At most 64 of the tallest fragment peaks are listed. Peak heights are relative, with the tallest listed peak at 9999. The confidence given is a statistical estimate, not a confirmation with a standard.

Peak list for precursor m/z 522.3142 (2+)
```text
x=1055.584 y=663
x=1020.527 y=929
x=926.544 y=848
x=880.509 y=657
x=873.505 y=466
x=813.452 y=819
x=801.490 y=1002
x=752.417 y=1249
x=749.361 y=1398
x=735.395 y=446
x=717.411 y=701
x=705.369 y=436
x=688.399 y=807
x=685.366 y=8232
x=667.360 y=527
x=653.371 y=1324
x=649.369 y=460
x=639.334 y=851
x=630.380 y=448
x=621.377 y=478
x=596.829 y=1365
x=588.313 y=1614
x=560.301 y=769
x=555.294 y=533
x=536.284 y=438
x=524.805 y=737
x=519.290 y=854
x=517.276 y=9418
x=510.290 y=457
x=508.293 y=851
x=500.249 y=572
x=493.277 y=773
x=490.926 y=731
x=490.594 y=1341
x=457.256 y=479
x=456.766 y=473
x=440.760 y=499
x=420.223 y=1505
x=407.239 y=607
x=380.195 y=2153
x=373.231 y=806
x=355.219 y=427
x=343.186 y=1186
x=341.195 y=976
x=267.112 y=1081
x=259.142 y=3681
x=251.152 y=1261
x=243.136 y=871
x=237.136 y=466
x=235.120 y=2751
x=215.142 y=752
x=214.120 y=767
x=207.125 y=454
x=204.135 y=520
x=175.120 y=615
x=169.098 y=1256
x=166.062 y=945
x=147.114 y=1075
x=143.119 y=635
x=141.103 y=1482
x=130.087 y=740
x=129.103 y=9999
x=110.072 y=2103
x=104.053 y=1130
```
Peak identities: 147.11 (y1); 560.30 (y5); 688.40 (y6); 801.49 (y7); 243.14 (b2); 129.10 (y1-H2O); 130.09 (y1-NH3); 456.77 (y8-H2O^2); 457.26 (y8-NH3^2); 215.14 (a2)
Best match: IEIKNAVEK [fairly high]
Elemental formula: C46H82N12O15
Monoisotopic mass: 1042.6023 Da
Mass error: +11.1 ppm
Explained intensity: 20%
Cleavages seen: 4 of 8
Protein match: Large ribosomal subunit protein uL23 (rplW, A0A8S0VVV5)
Protein positions: 37-45
Taxon: Acididesulfobacillus acetoxydans
Precursor neutral mass: 1042.614 Da
Order taken from the database: I1-E2, N5-E8
Likely co-fragmented peptide: MKLHELKPAPGSTR, 3+, precursor 522.29. Ions: 175.12 (y1); 373.23 (b3); 420.22 (y4); 510.29 (b4); 517.28 (y5); 588.31 (y6); 639.33 (b5); 685.37 (y7); 752.42 (b6); 880.51 (b7); 926.54 (y9); 1055.58 (y10)

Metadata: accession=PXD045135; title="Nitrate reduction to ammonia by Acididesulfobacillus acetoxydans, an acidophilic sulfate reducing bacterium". Taxonomy: Acididesulfobacillus acetoxydans. Sample conditions: strain: DSM 29876; material: cells; medium: anoxic basal medium with glycerol and yeast extract; time: mid-exponential phase; treatment: nitrate as electron acceptor (20 mM nitrate). The peptides result from digestion with trypsin. The instrument was Orbitrap Exploris 480, and the fragmentation method was HCD.